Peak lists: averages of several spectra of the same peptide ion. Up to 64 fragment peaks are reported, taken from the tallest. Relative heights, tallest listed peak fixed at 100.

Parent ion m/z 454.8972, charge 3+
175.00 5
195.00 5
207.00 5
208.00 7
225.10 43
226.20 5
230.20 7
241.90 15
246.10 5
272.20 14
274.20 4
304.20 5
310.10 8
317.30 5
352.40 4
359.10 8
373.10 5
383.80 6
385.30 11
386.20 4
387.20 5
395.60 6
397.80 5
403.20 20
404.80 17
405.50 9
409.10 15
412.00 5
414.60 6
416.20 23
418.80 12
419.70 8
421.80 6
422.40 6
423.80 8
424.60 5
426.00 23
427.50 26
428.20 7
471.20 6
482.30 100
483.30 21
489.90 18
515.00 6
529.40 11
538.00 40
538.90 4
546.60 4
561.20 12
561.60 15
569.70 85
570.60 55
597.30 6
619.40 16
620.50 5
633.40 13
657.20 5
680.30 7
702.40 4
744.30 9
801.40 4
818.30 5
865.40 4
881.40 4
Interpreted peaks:
272.20 y2
385.30 y3
482.30 y4
241.90 y4++
619.40 y5
383.80 y6++
865.40 y7
569.70 y9++
426.00 y10+++
225.10 b2
597.30 b5
744.30 b6
881.40 b7
489.90 b8++ or y8++
386.20 y3 isotope
483.30 y4 isotope
620.50 y5 isotope
Peptide call: SHC[+57.0215]IVM[+15.9949]HPLPR
Confidence: 0.99
Also possible: none
Theoretical neutral mass: 1361.6696 Da
Cleavages seen: 8 of 10
Taxon: Schizosaccharomyces pombe
Residues whose order the peaks leave open: C3-I4, P10-R11

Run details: organism=Schizosaccharomyces pombe. Fragmented using CID. Fragment m/z values are accurate only to about 0.5.